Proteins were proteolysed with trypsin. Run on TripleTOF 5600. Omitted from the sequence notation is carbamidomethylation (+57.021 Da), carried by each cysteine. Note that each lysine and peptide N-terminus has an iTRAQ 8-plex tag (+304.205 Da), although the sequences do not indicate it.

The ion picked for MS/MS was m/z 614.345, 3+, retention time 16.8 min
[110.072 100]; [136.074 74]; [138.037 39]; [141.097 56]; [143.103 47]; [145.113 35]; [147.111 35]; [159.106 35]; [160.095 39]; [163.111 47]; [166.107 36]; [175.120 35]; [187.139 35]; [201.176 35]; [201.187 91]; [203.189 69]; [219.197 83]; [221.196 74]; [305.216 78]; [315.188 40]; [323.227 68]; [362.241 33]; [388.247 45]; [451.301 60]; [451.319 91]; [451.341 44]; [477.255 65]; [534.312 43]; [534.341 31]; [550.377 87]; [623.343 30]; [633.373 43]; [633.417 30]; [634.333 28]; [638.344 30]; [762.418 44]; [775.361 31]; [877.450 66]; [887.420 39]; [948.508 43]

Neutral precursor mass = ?
M = (m/z − 1.00728) × 3 = 1840.013 Da.

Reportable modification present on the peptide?
Negative.

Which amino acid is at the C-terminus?
K = lysine.

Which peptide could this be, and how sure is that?
* TQVEDAETIVK (confidence 0.99)

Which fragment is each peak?
y1+ = 451.319 | b2+ = 534.312 | y2+ = 550.377 | b3+ = 633.373 | b4+ = 762.418 | b5+ = 877.450 | b6+ = 948.508